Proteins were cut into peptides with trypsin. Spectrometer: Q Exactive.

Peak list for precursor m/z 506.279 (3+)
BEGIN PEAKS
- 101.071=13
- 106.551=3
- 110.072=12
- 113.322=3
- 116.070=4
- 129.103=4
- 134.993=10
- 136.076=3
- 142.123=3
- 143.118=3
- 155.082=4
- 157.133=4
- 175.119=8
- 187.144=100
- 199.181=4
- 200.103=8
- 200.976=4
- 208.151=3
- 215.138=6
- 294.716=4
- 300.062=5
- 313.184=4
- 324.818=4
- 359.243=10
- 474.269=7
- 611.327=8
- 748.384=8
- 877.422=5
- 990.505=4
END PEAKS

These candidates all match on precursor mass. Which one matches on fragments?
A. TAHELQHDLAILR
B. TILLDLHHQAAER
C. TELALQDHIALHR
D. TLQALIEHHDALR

D
Matches (b and y ions) = 1 for A, 2 for B, 1 for C and 8 for D.

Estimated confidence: 0.99
Ions assigned: 187.14 is a2, 101.07 is Q immonium, 110.07 is H immonium, 359.24 is y3, 611.33 is y5, 748.38 is y6, 200.10 is QA internal, 175.12 is y1, 474.27 is y4, 215.14 is b2, 877.42 is y7, 313.18 is LQA internal, 990.51 is y8